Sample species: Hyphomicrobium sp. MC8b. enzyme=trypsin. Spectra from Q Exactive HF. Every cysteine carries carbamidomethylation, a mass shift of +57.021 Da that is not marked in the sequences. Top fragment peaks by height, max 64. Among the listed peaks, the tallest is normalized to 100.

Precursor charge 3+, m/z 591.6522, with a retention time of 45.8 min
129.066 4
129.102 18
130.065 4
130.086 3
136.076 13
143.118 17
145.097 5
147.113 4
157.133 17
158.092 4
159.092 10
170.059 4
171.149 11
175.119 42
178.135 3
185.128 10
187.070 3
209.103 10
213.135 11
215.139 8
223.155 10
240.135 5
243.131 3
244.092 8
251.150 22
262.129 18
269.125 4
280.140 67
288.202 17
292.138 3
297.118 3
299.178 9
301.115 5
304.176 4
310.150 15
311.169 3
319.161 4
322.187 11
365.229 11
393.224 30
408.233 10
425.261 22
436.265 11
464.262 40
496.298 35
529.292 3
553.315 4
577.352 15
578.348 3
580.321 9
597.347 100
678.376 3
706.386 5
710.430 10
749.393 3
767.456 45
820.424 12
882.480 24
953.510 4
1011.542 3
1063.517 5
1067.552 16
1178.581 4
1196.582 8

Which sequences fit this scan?
  AAHLAIEGGADGITAHLR 0.99

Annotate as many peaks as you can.
597.35 y5, 280.14 b3, 767.46 y7, 175.12 y1, 464.26 b5, 496.30 y4, 393.22 b4, 882.48 y8, 251.15 int. HL, 425.26 y3, 262.13 b3-H2O, 288.20 y2, 157.13 int. LA-CO, 1067.55 y11, 310.15 int. TAH, 577.35 b6, 820.42 b9, 322.19 int. AHL, 213.14 y3++, 436.27 a5, 365.23 a4, 209.10 int. AH, 223.16 int. HL-CO, 408.23 y3-NH3, 185.13 int. LA, 710.43 y6, 580.32 y5-NH3, 299.18 y5++, 215.14 int. IT, 244.09 int. EGG, 706.39 b7, 1063.52 b12, 301.12 int. GGAD, 158.09 y1-NH3, 1178.58 y12-H2O, 129.07 int. GA, 953.51 y9, 187.07 int. EG, 292.14 int. TAH-H2O, 243.13 int. IE

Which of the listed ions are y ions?
y1, y2, y3, y4, y5, y6, y7, y8, y9 and y11.

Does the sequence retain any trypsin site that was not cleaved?
Missed sites: 0.

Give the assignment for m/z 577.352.
Ion: b6. m/z: 577.352. Corresponds to the first 6 residues (AAHLAI), charge 1+.

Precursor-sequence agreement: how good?
The calculated m/z equals 591.6516; accordingly, the error equals +1.0 ppm.